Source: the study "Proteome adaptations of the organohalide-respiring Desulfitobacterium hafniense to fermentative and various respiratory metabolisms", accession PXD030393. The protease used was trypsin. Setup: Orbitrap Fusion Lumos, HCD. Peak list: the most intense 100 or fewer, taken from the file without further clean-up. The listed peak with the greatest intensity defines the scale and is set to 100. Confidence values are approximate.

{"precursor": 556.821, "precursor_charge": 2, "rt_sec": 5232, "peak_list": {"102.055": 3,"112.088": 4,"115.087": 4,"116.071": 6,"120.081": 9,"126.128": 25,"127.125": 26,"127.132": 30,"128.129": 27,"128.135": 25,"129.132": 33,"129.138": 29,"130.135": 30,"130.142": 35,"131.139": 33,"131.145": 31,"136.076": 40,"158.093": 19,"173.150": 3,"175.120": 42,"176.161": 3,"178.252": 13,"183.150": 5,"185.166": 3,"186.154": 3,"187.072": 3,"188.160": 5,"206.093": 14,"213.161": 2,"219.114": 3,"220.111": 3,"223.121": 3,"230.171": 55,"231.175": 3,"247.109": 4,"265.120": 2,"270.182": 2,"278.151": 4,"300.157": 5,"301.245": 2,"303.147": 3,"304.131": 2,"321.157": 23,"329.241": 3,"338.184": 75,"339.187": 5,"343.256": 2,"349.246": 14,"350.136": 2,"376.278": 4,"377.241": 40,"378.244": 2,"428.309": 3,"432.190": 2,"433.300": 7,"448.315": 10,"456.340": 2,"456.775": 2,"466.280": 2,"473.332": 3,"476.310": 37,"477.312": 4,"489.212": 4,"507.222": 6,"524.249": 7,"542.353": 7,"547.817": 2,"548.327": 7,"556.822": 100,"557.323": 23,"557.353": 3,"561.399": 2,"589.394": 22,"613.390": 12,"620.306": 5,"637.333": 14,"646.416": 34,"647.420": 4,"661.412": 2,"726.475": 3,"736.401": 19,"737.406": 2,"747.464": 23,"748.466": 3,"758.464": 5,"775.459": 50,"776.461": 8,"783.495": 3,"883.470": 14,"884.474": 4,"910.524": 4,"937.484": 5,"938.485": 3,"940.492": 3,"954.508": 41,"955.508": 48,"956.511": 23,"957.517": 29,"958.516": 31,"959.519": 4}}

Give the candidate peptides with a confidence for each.
(+229.16)-FVLGEYR (99%)

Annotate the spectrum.
- y1, 175.120
- y2, 338.184
- y4, 524.249
- y5, 637.333
- y6, 736.401
- b1, 377.241
- b2, 476.310
- b3, 589.394
- b4, 646.416
- b5, 775.459
- y1-NH3, 158.093
- y2-NH3, 321.157
- y4-NH3, 507.222
- y5-NH3, 620.306
- a1, 349.246
- a2, 448.315
- a3, 561.399
- a5, 747.464
- p-H2O++, 547.817
- p++, 556.822
- internal VL-CO, 185.166
- internal GE, 187.072
- internal VL, 213.161
- internal VLG, 270.182
- internal LGE, 300.157
- internal GEY, 350.136
- immonium E, 102.055
- immonium R-NH3, 112.088
- immonium F, 120.081
- immonium Y, 136.076
- cleaved tag, 230.171
- tag reporter, 126.128
- tag reporter, 127.125
- tag reporter, 127.132
- tag reporter, 128.129
- tag reporter, 128.135
- tag reporter, 129.132
- tag reporter, 129.138
- tag reporter, 130.135
- tag reporter, 130.142
- tag reporter, 131.139
- tag reporter, 131.145
- cleaved tag isotope, 231.175
- y2 isotope, 339.187
- b1 isotope, 378.244
- b2 isotope, 477.312
- p++ isotope, 557.323
- b4 isotope, 647.420
- y6 isotope, 737.406
- a5 isotope, 748.466
- b5 isotope, 776.461

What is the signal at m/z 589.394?
m/z 589.394 = b3; the first 3 residues (FVL), charge 1+.

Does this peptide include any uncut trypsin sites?
No, none.